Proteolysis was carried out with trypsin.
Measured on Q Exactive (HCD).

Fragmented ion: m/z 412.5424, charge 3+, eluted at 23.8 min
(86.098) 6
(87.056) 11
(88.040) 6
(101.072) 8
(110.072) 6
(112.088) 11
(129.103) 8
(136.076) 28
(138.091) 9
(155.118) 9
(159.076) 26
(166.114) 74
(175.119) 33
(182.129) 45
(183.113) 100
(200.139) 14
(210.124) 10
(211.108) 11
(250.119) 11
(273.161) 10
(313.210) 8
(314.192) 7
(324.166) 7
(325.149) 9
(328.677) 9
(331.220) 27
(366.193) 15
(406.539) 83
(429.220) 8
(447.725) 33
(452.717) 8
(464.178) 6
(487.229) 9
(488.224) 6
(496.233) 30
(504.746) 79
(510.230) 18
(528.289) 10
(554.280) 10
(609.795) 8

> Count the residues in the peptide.
The peptide has 9 residues.

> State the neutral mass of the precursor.
It comes to 1234.605 Da, via (m/z − 1.00728) × 3.

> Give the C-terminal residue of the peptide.
The residue is arginine (R).

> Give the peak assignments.
175.119 [y1 +R], 331.220 [y2 +R], 166.114 [y2 2+], 273.161 [y4 2+ +VD], 366.193 [y5 2+ +E(cam)], 447.725 [y6 2+ +Y], 504.746 [y7 2+ +N], 554.280 [y8 2+ +V], 313.210 [y2-H2O], 314.192 [y2-NH3], 429.220 [y3-NH3], 528.289 [y4-NH3], 496.233 [y7-NH3 2+], 210.124 [b2-H2O], 211.108 [b2-NH3], 324.166 [b3-H2O], 325.149 [b3-NH3], 487.229 [b4-H2O], 101.072 [a1], 200.139 [a2], 406.539 [parent-H2O 3+], 464.178 [internal NYE(cam)], 87.056 [imm(N)], 88.040 [imm(D)], 112.088 [imm(R-NH3)], 136.076 [imm(Y)]

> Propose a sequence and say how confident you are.
1) QVNYE(cam)VDRR 90%

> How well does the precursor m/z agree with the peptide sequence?
The deviation from the calculated m/z of 412.5424 is -0.1 ppm.